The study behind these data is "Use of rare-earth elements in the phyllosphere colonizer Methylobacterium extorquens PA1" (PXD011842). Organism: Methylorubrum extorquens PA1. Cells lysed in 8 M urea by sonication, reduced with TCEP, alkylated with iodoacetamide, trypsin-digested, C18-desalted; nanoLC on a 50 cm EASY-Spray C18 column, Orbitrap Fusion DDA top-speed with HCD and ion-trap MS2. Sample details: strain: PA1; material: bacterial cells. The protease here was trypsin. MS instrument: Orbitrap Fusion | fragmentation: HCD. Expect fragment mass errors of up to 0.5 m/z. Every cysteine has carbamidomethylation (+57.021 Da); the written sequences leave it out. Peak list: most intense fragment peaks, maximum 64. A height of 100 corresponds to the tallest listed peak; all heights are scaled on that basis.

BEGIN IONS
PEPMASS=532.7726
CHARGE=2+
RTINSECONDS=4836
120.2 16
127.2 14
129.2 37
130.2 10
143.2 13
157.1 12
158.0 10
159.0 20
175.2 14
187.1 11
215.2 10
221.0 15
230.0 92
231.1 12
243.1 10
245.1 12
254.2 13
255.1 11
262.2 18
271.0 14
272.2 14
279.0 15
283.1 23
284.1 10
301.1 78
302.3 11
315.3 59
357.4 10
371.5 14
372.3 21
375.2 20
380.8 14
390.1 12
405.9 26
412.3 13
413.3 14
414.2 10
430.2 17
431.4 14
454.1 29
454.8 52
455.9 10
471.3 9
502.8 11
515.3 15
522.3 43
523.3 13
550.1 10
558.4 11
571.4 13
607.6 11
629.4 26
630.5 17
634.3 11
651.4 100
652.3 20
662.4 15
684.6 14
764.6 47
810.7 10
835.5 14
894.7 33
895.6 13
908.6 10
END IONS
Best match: (carb)-DAAIEFISR
Confidence: good, 85%
Competing matches: another sequence or form (speculative, 15%)
PTMs: carbamylation on the N-terminus | Monoisotopic mass: 1063.5298 Da | Share of listed intensity explained: 42% | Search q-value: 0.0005 | Taxon: Methylorubrum extorquens | Residues whose order the peaks leave open: none
Ion assignments: y1 +R (175.2), y2 +S (262.2), y3 +I (375.2), y4 +F (522.3), y5 +E (651.4), y6 +I (764.6), y7 +A (835.5), b1 +(carb)-D (159.0), b2 +A (230.0), b3 +A (301.1), y1-H2O (157.1), y2-NH3 (245.1), y5-NH3 (634.3), b3-H2O (283.1), F immonium (120.2), y4 isotope (523.3), y5 isotope (652.3)